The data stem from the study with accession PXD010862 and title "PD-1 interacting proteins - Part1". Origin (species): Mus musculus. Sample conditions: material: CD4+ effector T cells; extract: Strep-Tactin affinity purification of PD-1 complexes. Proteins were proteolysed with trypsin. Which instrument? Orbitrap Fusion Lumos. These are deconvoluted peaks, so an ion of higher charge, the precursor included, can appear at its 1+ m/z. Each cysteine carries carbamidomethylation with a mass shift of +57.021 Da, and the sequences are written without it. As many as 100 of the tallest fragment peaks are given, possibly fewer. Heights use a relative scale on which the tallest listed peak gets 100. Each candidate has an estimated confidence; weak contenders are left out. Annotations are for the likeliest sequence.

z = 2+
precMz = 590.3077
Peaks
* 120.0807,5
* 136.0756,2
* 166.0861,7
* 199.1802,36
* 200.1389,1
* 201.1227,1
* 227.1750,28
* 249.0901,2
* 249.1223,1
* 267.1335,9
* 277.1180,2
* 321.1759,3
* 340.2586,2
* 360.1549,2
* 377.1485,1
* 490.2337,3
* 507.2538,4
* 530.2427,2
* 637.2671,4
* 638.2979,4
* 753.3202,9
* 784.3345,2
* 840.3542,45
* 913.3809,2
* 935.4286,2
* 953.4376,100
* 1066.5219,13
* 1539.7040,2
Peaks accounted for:
| m/z | ion |
|---|---|
| 199.1802 | a(2) |
| 201.1227 | int(LS) |
| 227.1750 | b(2) |
| 340.2586 | b(3) |
| 490.2337 | y(4)-NH3 |
| 507.2538 | y(4) |
| 638.2979 | y(5) |
| 753.3202 | y(6) |
| 840.3542 | y(7) |
| 935.4286 | y(8)-H2O |
| 953.4376 | y(8) |
| 1066.5219 | y(9) |
Suggested sequence: LLLSDMW[Oxidation]ASK (prob. 65%) / LLLSDM[Oxidation]WASK (prob. 35%)
The doubt is over which residue is modified.
Source protein: Plakophilin-1 (Pkp1, P97350)
Protein positions: 687-696
Organism: Mus musculus